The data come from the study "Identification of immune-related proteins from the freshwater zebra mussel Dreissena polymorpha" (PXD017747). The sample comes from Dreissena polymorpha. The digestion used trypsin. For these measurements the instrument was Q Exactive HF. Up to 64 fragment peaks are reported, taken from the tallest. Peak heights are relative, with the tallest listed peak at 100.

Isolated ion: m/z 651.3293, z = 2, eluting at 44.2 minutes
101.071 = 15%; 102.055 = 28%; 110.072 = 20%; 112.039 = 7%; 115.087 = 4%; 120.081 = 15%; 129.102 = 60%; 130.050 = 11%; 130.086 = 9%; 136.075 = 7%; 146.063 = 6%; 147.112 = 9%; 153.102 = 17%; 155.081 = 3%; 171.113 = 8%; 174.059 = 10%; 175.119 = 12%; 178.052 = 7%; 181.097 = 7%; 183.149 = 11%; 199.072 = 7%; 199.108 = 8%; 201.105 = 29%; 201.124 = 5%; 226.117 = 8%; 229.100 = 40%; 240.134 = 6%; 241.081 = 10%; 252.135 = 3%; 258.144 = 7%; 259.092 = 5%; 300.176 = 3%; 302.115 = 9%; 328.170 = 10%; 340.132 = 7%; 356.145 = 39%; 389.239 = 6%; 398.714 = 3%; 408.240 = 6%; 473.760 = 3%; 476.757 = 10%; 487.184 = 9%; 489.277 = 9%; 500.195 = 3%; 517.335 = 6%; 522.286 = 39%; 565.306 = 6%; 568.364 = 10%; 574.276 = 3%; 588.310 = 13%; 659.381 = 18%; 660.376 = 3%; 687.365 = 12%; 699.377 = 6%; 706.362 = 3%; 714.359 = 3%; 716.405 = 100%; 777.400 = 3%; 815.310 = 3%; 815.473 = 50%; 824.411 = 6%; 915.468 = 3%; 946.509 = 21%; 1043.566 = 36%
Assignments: 102.055: a1, 129.102: y1-H2O, 130.050: b1, 130.086: y1-NH3, 147.112: y1, 171.113: internal-GL, 201.105: internal-PM-CO, 229.100: internal-PM, 241.081: b2-H2O, 258.144: y2-H2O, 259.092: b2, 328.170: internal-PMV, 356.145: b3, 408.240: y8^2, 473.760: y9^2, 487.184: b4, 489.277: y4, 522.286: y10^2, 659.381: y6, 699.377: y7-NH3, 716.405: y7, 815.473: y8, 946.509: y9, 1043.566: y10
First choice: [+42.0106]-SEPMVGGLGREK - secure
Modifications: acetylation on the N-terminus; Elemental formula: C54H92N16O19S; Monoisotopic mass: 1300.6445 Da; Error: -0.4 ppm; Cleavages seen: 8 of 11; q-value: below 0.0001; Protein's organism: Dreissena polymorpha; Precursor neutral mass: 1300.644 Da; Stretches of unproven order: G7-L8, G9-E11